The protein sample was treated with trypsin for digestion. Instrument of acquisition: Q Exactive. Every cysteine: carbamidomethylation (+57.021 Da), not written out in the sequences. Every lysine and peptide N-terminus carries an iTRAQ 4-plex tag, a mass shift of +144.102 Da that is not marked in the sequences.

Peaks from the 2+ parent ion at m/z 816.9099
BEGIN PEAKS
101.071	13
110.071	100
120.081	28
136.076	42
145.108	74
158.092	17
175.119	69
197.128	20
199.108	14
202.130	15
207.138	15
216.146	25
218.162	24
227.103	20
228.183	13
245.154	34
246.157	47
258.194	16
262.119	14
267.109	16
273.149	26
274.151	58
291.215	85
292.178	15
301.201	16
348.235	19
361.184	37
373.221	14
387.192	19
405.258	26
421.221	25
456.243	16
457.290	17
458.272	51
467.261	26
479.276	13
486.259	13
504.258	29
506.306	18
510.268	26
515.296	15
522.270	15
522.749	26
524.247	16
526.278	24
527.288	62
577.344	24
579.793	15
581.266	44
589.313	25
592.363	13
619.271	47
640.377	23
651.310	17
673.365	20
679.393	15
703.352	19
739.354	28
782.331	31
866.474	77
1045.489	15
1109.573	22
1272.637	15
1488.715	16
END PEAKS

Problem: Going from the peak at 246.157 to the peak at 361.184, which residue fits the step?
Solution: The distance between the peaks is 115.027, which fits the residue mass of aspartate (D), 115.027.

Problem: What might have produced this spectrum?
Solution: TDYGWPELPPSAR 99%

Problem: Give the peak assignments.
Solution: 175.12 y1+ | 527.29 y5+ | 640.38 y6+ | 866.47 y8+ | 1109.57 y10+ | 1272.64 y11+ | 246.16 b1+ | 361.18 b2+ | 524.25 b3+ | 581.27 b4+ | 158.09 y1-NH3+ | 510.27 y5-NH3+ | 218.16 a1+ | 136.08 immonium Y | 145.11 cleaved tag

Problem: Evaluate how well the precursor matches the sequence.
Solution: That is an error of -0.8 ppm, since the calculated m/z is 816.9106.

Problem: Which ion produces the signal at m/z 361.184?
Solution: The identity of the m/z 361.184 peak is b2+: the first 2 residues (TD), charge 1+.